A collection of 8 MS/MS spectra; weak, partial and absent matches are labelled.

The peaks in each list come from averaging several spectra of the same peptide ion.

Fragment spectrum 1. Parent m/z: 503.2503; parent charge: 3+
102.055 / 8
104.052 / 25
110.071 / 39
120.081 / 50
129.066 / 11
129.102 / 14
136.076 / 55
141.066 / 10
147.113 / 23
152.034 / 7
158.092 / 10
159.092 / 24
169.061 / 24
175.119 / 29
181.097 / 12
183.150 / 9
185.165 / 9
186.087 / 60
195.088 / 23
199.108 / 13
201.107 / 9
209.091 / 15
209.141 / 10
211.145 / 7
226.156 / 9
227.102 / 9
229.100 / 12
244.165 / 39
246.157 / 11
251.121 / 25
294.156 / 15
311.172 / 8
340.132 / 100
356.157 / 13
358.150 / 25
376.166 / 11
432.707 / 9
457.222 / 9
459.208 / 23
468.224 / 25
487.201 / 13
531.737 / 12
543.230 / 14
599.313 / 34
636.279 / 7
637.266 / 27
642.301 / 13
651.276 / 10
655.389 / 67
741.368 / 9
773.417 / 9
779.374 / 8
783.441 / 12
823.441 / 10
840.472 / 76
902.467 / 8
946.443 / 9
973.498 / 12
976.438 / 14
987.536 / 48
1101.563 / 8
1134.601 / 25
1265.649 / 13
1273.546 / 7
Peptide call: EPM[Oxidation]FFGQPVNVAR - very high
Calculated monoisotopic mass: 1506.7289 Da; Residues whose order the peaks leave open: E1-P2, P8-V11
Peak labels:
102.055 / 8 a1
104.052 / 25 immonium M
110.071 / 39 ?
120.081 / 50 immonium F
129.066 / 11 ?
129.102 / 14 ?
136.076 / 55 ?
141.066 / 10 ?
147.113 / 23 ?
152.034 / 7 ?
158.092 / 10 y1-NH3
159.092 / 24 ?
169.061 / 24 ?
175.119 / 29 y1
181.097 / 12 ?
183.150 / 9 ?
185.165 / 9 ?
186.087 / 60 ?
195.088 / 23 ?
199.108 / 13 a2
201.107 / 9 ?
209.091 / 15 b2-H2O
209.141 / 10 ?
211.145 / 7 ?
226.156 / 9 ?
227.102 / 9 b2
229.100 / 12 ?
244.165 / 39 ?
246.157 / 11 y2
251.121 / 25 ?
294.156 / 15 ?
311.172 / 8 PVN internal
340.132 / 100 ?
356.157 / 13 ?
358.150 / 25 ?
376.166 / 11 ?
432.707 / 9 ?
457.222 / 9 ?
459.208 / 23 ?
468.224 / 25 ?
487.201 / 13 ?
531.737 / 12 ?
543.230 / 14 ?
599.313 / 34 ?
636.279 / 7 ?
637.266 / 27 ?
642.301 / 13 ?
651.276 / 10 ?
655.389 / 67 y6
741.368 / 9 ?
773.417 / 9 ?
779.374 / 8 ?
783.441 / 12 y7
823.441 / 10 y8-NH3
840.472 / 76 y8
902.467 / 8 ?
946.443 / 9 ?
973.498 / 12 ?
976.438 / 14 ?
987.536 / 48 y9
1101.563 / 8 ?
1134.601 / 25 y10
1265.649 / 13 ?
1273.546 / 7 ?

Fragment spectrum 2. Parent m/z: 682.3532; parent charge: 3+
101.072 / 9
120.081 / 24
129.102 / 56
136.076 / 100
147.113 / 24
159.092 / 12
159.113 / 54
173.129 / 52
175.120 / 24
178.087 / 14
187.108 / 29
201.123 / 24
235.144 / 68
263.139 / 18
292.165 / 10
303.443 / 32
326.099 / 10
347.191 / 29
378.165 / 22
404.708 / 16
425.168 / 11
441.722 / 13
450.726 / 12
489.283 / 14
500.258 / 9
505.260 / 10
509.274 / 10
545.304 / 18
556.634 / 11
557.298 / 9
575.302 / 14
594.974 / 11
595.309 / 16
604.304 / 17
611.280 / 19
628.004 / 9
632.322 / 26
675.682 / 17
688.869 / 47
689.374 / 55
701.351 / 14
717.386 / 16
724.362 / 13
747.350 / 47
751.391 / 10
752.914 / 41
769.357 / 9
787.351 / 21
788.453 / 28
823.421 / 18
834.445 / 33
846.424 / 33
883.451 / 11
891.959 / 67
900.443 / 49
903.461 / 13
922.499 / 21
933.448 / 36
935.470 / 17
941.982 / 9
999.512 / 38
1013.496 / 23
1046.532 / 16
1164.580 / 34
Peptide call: YVDYKINLLDDNRFTR - very high
Calculated monoisotopic mass: 2044.0378 Da; Residues whose order the peaks leave open: L8-D10, N12-T15
Peak labels:
101.072 / 9 ?
120.081 / 24 immonium F
129.102 / 56 ?
136.076 / 100 immonium Y
147.113 / 24 ?
159.092 / 12 ?
159.113 / 54 ?
173.129 / 52 ?
175.120 / 24 y1
178.087 / 14 ?
187.108 / 29 ?
201.123 / 24 ?
235.144 / 68 a2
263.139 / 18 b2
292.165 / 10 ?
303.443 / 32 ?
326.099 / 10 ?
347.191 / 29 y5++
378.165 / 22 b3
404.708 / 16 y6++
425.168 / 11 ?
441.722 / 13 ?
450.726 / 12 ?
489.283 / 14 ?
500.258 / 9 ?
505.260 / 10 ?
509.274 / 10 ?
545.304 / 18 ?
556.634 / 11 y13+++
557.298 / 9 ?
575.302 / 14 y9++
594.974 / 11 y14+++
595.309 / 16 y14+++ 13C
604.304 / 17 ?
611.280 / 19 ?
628.004 / 9 y15+++
632.322 / 26 y10++
675.682 / 17 ?
688.869 / 47 y11++
689.374 / 55 y11++ 13C
701.351 / 14 ?
717.386 / 16 ?
724.362 / 13 ?
747.350 / 47 ?
751.391 / 10 ?
752.914 / 41 y12++
769.357 / 9 ?
787.351 / 21 ?
788.453 / 28 ?
823.421 / 18 ?
834.445 / 33 y13++
846.424 / 33 ?
883.451 / 11 y14-NH3++
891.959 / 67 y14++
900.443 / 49 ?
903.461 / 13 ?
922.499 / 21 ?
933.448 / 36 ?
935.470 / 17 ?
941.982 / 9 ?
999.512 / 38 ?
1013.496 / 23 ?
1046.532 / 16 ?
1164.580 / 34 ?

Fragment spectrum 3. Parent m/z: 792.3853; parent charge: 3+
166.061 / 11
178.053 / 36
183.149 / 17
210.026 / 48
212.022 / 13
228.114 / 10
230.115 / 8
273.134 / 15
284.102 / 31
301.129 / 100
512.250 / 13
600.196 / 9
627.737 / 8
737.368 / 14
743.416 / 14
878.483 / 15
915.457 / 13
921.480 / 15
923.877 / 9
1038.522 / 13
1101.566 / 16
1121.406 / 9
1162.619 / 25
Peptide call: YHPLWDEGYLSVGDTHTTRK - low
Peak labels:
166.061 / 11 ?
178.053 / 36 ?
183.149 / 17 ?
210.026 / 48 ?
212.022 / 13 ?
228.114 / 10 ?
230.115 / 8 ?
273.134 / 15 a2
284.102 / 31 ?
301.129 / 100 b2
512.250 / 13 PLWD internal
600.196 / 9 ?
627.737 / 8 ?
737.368 / 14 ?
743.416 / 14 y6
878.483 / 15 ?
915.457 / 13 y8
921.480 / 15 ?
923.877 / 9 ?
1038.522 / 13 ?
1101.566 / 16 y10
1121.406 / 9 ?
1162.619 / 25 ?

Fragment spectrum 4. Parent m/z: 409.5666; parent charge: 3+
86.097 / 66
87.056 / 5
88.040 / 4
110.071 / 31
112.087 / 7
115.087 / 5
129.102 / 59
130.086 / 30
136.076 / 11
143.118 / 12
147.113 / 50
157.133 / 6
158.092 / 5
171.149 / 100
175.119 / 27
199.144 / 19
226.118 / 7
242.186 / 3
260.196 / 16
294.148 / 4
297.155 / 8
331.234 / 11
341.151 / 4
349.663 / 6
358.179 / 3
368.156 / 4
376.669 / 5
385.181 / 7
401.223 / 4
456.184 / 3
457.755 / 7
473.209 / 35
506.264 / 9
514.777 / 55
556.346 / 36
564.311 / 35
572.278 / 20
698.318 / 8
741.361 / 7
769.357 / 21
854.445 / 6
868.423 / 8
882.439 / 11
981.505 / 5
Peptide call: VVNSRDPQALK - very high
Calculated monoisotopic mass: 1225.6779 Da; Residues whose order the peaks leave open: S4-D6, P7-Q8
Peak labels:
86.097 / 66 immonium L/I
87.056 / 5 immonium N
88.040 / 4 immonium D
110.071 / 31 ?
112.087 / 7 immonium R-NH3
115.087 / 5 ?
129.102 / 59 y1-H2O
130.086 / 30 y1-NH3
136.076 / 11 ?
143.118 / 12 ?
147.113 / 50 y1
157.133 / 6 ?
158.092 / 5 ?
171.149 / 100 a2
175.119 / 27 ?
199.144 / 19 b2
226.118 / 7 PQ internal
242.186 / 3 y2-H2O
260.196 / 16 y2
294.148 / 4 ?
297.155 / 8 PQA internal
331.234 / 11 y3
341.151 / 4 DPQ internal
349.663 / 6 ?
358.179 / 3 NSR internal
368.156 / 4 ?
376.669 / 5 ?
385.181 / 7 ?
401.223 / 4 ?
456.184 / 3 ?
457.755 / 7 y8++
473.209 / 35 NSRD internal
506.264 / 9 y9-NH3++
514.777 / 55 y9++
556.346 / 36 y5
564.311 / 35 y10++
572.278 / 20 ?
698.318 / 8 ?
741.361 / 7 ?
769.357 / 21 ?
854.445 / 6 ?
868.423 / 8 ?
882.439 / 11 ?
981.505 / 5 ?

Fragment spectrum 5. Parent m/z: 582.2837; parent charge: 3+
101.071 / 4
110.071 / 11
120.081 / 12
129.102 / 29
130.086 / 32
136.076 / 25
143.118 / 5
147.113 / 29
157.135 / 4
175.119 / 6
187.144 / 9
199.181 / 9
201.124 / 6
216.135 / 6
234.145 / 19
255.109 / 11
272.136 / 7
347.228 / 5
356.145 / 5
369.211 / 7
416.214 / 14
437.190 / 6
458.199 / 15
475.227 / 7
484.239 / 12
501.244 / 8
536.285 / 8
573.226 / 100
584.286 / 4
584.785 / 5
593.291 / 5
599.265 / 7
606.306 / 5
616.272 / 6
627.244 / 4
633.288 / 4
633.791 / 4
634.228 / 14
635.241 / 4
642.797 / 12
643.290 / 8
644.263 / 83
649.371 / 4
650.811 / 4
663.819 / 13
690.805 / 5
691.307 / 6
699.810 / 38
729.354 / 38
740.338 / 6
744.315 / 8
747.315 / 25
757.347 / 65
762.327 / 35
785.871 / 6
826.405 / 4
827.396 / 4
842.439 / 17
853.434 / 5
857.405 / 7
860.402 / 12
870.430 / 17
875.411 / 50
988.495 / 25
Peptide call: DRGEDALIIYDDLSK + a sodium ion in place of a proton (+21.982 Da) (site open) - very high
Peak labels:
101.071 / 4 ?
110.071 / 11 ?
120.081 / 12 ?
129.102 / 29 y1-H2O
130.086 / 32 y1-NH3
136.076 / 25 immonium Y
143.118 / 5 ?
147.113 / 29 y1
157.135 / 4 ?
175.119 / 6 ?
187.144 / 9 ?
199.181 / 9 ?
201.124 / 6 LS internal
216.135 / 6 y2-H2O
234.145 / 19 y2
255.109 / 11 b2-NH3
272.136 / 7 b2
347.228 / 5 y3
356.145 / 5 ?
369.211 / 7 ?
416.214 / 14 ?
437.190 / 6 ?
458.199 / 15 b4
475.227 / 7 ?
484.239 / 12 y4
501.244 / 8 ?
536.285 / 8 ?
573.226 / 100 b5
584.286 / 4 ?
584.785 / 5 ?
593.291 / 5 ?
599.265 / 7 y5
606.306 / 5 ?
616.272 / 6 a6
627.244 / 4 ?
633.288 / 4 ?
633.791 / 4 ?
634.228 / 14 ?
635.241 / 4 ?
642.797 / 12 ?
643.290 / 8 ?
644.263 / 83 b6
649.371 / 4 ?
650.811 / 4 ?
663.819 / 13 ?
690.805 / 5 b12-H2O++
691.307 / 6 b12-H2O++ 13C
699.810 / 38 b12++
729.354 / 38 a7
740.338 / 6 ?
744.315 / 8 y6-H2O
747.315 / 25 ?
757.347 / 65 b7
762.327 / 35 y6
785.871 / 6 ?
826.405 / 4 ?
827.396 / 4 ?
842.439 / 17 a8
853.434 / 5 ?
857.405 / 7 y7-H2O
860.402 / 12 ?
870.430 / 17 b8
875.411 / 50 y7
988.495 / 25 y8

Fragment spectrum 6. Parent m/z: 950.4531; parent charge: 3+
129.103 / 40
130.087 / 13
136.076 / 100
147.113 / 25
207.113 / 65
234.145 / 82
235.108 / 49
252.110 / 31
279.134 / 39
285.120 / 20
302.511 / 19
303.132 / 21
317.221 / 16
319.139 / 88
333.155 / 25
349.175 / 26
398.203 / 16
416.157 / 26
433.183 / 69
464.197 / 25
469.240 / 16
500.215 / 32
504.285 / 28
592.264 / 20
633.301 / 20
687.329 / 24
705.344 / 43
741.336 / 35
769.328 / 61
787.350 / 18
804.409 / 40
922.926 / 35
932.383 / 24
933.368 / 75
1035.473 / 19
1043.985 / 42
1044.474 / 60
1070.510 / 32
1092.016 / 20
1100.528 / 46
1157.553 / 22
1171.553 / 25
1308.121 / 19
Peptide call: YASNTLINQHGDINHTHEVLQDDSK - very high
Calculated monoisotopic mass: 2848.3376 Da; Residues whose order the peaks leave open: Y1-A2, S3-L6, N8-Q9, H10-H15, H17-E18
Peak labels:
129.103 / 40 y1-H2O
130.087 / 13 y1-NH3
136.076 / 100 immonium Y
147.113 / 25 y1
207.113 / 65 a2
234.145 / 82 y2
235.108 / 49 b2
252.110 / 31 NH internal
279.134 / 39 ?
285.120 / 20 SNT-H2O internal
302.511 / 19 ?
303.132 / 21 SNT internal
317.221 / 16 ?
319.139 / 88 ?
333.155 / 25 ?
349.175 / 26 y3
398.203 / 16 ?
416.157 / 26 ?
433.183 / 69 ?
464.197 / 25 y4
469.240 / 16 ?
500.215 / 32 ?
504.285 / 28 ?
592.264 / 20 y5
633.301 / 20 b6-NH3
687.329 / 24 y6-H2O
705.344 / 43 y6
741.336 / 35 ?
769.328 / 61 ?
787.350 / 18 ?
804.409 / 40 y7
922.926 / 35 y16++
932.383 / 24 ?
933.368 / 75 ?
1035.473 / 19 y18-NH3++
1043.985 / 42 y18++
1044.474 / 60 y18++ 13C
1070.510 / 32 y9
1092.016 / 20 y19-NH3++
1100.528 / 46 y19++
1157.553 / 22 ?
1171.553 / 25 y10
1308.121 / 19 y23++

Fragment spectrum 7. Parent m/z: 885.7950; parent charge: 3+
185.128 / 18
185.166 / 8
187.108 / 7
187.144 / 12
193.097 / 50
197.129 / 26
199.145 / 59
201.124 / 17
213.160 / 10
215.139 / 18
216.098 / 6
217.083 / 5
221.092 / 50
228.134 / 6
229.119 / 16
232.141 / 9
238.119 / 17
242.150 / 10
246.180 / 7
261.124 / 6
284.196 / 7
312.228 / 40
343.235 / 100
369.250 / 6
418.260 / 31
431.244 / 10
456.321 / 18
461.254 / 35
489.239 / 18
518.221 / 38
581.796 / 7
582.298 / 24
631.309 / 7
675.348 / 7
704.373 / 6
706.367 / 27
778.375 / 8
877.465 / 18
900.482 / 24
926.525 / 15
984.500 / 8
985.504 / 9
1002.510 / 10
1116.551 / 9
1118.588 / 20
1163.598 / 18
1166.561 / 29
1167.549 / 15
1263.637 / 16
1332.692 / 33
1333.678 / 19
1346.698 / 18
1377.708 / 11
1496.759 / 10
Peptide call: VVIAPSFADIFYGN[Deamidated]SFNN[Deamidated]QLLPVK - low or VVIAPSFADIFYGN[Deamidated]SFN[Deamidated]NQLLPVK - low
Peak labels (top candidate):
185.128 / 18 ?
185.166 / 8 ?
187.108 / 7 ?
187.144 / 12 ?
193.097 / 50 ?
197.129 / 26 ?
199.145 / 59 b2
201.124 / 17 ?
213.160 / 10 ?
215.139 / 18 ?
216.098 / 6 ?
217.083 / 5 ?
221.092 / 50 ?
228.134 / 6 ?
229.119 / 16 ?
232.141 / 9 ?
238.119 / 17 ?
242.150 / 10 ?
246.180 / 7 y2
261.124 / 6 ?
284.196 / 7 VIA internal
312.228 / 40 b3
343.235 / 100 y3
369.250 / 6 ?
418.260 / 31 ?
431.244 / 10 ?
456.321 / 18 y4
461.254 / 35 ?
489.239 / 18 ?
518.221 / 38 PSFAD internal
581.796 / 7 ?
582.298 / 24 ?
631.309 / 7 PSFADI internal
675.348 / 7 ?
704.373 / 6 ?
706.367 / 27 ?
778.375 / 8 ?
877.465 / 18 ?
900.482 / 24 b9
926.525 / 15 y8
984.500 / 8 ?
985.504 / 9 ?
1002.510 / 10 ?
1116.551 / 9 ?
1118.588 / 20 ?
1163.598 / 18 y21-H2O++
1166.561 / 29 ?
1167.549 / 15 ?
1263.637 / 16 ?
1332.692 / 33 y12
1333.678 / 19 y12 13C
1346.698 / 18 ?
1377.708 / 11 ?
1496.759 / 10 ?

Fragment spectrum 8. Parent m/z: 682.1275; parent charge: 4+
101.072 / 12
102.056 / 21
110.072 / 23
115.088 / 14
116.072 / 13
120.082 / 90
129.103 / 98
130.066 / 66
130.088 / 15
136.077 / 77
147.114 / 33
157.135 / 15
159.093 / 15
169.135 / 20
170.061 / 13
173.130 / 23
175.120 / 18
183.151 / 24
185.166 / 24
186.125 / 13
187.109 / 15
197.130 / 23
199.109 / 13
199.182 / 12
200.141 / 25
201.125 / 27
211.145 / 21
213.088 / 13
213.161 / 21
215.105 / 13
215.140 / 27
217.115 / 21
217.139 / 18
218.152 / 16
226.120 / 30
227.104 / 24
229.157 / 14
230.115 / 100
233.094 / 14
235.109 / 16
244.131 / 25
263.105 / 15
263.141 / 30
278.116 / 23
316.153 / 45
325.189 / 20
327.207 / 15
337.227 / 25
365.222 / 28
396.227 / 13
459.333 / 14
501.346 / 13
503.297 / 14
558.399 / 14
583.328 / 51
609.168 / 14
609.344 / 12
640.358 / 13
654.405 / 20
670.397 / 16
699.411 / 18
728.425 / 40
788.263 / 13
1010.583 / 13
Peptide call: YNLTDIN[Deamidated]AAIALTQLVKLEHLNTR - low or YN[Deamidated]LTDINAAIALTQLVKLEHLNTR - very low
Peak labels (top candidate):
101.072 / 12 immonium Q
102.056 / 21 immonium E
110.072 / 23 immonium H
115.088 / 14 ?
116.072 / 13 ?
120.082 / 90 ?
129.103 / 98 ?
130.066 / 66 ?
130.088 / 15 ?
136.077 / 77 immonium Y
147.114 / 33 ?
157.135 / 15 ?
159.093 / 15 ?
169.135 / 20 ?
170.061 / 13 ?
173.130 / 23 ?
175.120 / 18 y1
183.151 / 24 ?
185.166 / 24 ?
186.125 / 13 ?
187.109 / 15 ?
197.130 / 23 ?
199.109 / 13 ?
199.182 / 12 ?
200.141 / 25 ?
201.125 / 27 ?
211.145 / 21 ?
213.088 / 13 ?
213.161 / 21 ?
215.105 / 13 ?
215.140 / 27 ?
217.115 / 21 ?
217.139 / 18 ?
218.152 / 16 ?
226.120 / 30 ?
227.104 / 24 ?
229.157 / 14 ?
230.115 / 100 ?
233.094 / 14 ?
235.109 / 16 ?
244.131 / 25 ?
263.105 / 15 ?
263.141 / 30 ?
278.116 / 23 b2
316.153 / 45 ?
325.189 / 20 ?
327.207 / 15 ?
337.227 / 25 ?
365.222 / 28 ?
396.227 / 13 ?
459.333 / 14 ?
501.346 / 13 ?
503.297 / 14 y4
558.399 / 14 ?
583.328 / 51 ?
609.168 / 14 ?
609.344 / 12 ?
640.358 / 13 y5
654.405 / 20 ?
670.397 / 16 ?
699.411 / 18 ?
728.425 / 40 ?
788.263 / 13 ?
1010.583 / 13 y8

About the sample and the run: This one is from Escherichia coli. These are HCD spectra.